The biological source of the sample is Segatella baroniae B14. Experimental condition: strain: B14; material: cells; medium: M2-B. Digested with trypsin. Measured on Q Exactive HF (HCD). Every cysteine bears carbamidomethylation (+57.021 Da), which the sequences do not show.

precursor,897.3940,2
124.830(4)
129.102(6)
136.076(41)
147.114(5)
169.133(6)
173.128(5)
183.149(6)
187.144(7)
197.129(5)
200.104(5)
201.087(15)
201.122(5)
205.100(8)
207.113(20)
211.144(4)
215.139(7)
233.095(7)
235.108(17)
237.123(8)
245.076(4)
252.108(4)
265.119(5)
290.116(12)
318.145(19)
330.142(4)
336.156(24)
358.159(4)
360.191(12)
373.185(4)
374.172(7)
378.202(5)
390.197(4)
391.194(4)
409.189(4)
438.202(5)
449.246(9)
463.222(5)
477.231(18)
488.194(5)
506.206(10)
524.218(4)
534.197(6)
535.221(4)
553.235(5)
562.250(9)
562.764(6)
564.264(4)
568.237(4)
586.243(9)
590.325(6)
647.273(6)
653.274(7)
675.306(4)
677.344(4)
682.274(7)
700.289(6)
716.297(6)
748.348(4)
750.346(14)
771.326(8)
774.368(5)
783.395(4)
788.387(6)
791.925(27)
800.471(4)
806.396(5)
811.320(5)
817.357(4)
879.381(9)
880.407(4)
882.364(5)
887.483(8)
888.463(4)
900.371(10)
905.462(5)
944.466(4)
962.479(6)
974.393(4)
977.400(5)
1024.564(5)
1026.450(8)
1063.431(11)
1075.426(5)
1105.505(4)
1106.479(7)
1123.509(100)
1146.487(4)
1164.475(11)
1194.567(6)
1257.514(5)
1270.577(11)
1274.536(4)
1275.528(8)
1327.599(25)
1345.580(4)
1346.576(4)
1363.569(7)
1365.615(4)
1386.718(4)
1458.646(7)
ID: SFTMGFPFECISNEK [99%]
Molecular formula: C80H116N18O25S2
Cleavages seen: 11 of 14
Species: Segatella baroniae
Precursor neutral mass: 1792.773 Da
Order not fixed by the main ion series: S1-F2, C10-I11, N13-E14
Fragment assignments:
ion	m/z
y9	1123.509
y11	1327.599
b3	336.156
a2	207.113
b3-H2O	318.145
y4	477.231
b2	235.108
y6	750.346
int(TMG)	290.116
y10	1270.577
b5-H2O	506.206
y7	879.381
y8	1026.450
b6-H2O	653.274
y9-NH3	1106.479
int(PFE)	374.172
y12	1458.646
y1-H2O	129.102
y1	147.114
y9-H2O	1105.505
y3	390.197
b5	524.218